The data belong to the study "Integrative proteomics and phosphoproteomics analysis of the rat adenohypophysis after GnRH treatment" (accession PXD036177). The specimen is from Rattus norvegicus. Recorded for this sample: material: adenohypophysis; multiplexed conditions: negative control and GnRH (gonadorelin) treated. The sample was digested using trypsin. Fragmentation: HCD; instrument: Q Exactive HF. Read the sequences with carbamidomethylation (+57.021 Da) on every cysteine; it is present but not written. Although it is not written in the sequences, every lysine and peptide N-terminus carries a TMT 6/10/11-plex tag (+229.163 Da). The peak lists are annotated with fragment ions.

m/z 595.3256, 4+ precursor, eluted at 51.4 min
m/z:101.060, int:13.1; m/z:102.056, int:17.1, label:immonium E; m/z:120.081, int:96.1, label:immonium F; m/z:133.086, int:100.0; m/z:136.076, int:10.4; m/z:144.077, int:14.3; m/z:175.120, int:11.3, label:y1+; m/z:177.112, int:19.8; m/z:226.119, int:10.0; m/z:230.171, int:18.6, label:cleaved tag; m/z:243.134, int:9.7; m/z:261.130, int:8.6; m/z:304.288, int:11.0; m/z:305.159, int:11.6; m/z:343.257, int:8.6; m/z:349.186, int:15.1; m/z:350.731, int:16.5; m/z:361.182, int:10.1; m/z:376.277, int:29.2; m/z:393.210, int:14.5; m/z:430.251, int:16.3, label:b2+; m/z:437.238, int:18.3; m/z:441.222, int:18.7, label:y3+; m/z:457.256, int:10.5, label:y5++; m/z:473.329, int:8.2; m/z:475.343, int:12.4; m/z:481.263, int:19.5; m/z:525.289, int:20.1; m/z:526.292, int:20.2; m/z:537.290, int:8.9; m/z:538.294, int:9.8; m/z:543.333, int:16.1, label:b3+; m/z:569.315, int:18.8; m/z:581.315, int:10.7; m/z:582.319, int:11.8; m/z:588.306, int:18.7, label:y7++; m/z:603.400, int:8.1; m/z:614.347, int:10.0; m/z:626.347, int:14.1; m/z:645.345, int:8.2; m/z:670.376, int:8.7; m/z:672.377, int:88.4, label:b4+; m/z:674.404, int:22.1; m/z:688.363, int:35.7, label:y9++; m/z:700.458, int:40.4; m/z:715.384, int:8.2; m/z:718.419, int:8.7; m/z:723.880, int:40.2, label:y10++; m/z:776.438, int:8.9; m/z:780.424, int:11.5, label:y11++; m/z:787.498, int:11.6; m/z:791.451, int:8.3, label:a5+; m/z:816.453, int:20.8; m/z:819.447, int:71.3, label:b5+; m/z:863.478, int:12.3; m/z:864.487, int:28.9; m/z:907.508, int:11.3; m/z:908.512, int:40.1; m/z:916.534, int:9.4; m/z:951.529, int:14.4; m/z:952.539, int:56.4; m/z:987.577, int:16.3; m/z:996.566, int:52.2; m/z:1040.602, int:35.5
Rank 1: AELEFLASIFDKDHER (prob. 0.99)
Chemical formula: C102[13C]8H170N24[15N]2O32 | Monoisotopic mass: 2377.2684 Da | Error: +2.1 ppm | Order not shown by the fragments: A1-E2, S8-I9, F10-D11, K12-D13, H14-E15